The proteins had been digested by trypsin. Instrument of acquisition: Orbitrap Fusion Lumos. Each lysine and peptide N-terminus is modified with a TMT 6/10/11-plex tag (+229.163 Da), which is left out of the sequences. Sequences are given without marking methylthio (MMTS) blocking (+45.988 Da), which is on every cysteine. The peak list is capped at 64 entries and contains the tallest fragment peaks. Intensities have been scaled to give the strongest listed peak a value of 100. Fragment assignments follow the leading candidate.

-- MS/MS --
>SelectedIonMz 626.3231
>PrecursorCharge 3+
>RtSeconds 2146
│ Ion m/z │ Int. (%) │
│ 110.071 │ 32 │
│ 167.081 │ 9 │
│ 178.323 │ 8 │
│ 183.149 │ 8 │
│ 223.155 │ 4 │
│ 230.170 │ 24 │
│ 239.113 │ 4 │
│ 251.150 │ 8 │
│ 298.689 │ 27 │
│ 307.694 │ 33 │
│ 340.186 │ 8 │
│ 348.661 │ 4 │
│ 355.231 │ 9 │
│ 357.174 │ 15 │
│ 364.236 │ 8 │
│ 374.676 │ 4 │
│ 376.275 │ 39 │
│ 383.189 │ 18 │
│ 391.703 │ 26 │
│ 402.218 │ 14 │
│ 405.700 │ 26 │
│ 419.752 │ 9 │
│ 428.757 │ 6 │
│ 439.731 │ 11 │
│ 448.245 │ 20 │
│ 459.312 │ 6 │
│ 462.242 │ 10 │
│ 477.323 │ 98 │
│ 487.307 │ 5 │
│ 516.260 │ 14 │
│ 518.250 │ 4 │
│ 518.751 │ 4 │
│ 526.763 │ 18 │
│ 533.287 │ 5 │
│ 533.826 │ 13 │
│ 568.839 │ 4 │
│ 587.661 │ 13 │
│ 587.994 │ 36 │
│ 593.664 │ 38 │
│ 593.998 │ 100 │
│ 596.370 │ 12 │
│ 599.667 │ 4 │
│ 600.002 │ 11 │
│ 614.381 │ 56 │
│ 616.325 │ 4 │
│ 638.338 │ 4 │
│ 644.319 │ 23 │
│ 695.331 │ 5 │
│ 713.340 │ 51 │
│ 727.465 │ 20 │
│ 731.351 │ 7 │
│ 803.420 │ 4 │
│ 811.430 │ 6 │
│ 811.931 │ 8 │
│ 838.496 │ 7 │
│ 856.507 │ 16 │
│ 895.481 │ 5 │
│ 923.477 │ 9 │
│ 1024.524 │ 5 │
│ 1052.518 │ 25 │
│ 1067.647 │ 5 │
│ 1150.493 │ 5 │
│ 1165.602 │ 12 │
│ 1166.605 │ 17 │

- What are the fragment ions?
  110.071 = imm H; 223.155 = internal LH-CO; 230.170 = tag ion; 239.113 = internal HT; 251.150 = internal LH; 298.689 = y3-H2O^2; 307.694 = y3^2; 340.186 = internal PIE; 355.231 = y4-H2O^2; 364.236 = y4^2; 376.275 = y1; 402.218 = b2; 419.752 = y5-H2O^2; 428.757 = y5^2; 459.312 = y2-H2O; 477.323 = y2; 516.260 = b3; 533.826 = y7^2; 593.664 = p-H3PO4^3; 596.370 = y3-H2O; 614.381 = y3; 616.325 = a4; 644.319 = b4; 713.340 = b5-H3PO4; 727.465 = y4; 838.496 = y5-H2O; 856.507 = y5; 923.477 = b7-H3PO4; 1052.518 = b8-H3PO4; 1150.493 = b8; 1165.602 = b9-H3PO4; 1166.605 = b9-H3PO4 M+1

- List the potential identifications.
  * GDNQS(+79.97)PIELHTK, 0.99

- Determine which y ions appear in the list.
  y1, y2, y3, y4, y5 and y7.

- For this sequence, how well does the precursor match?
  We calculate m/z 626.3239, so the error is -1.2 ppm.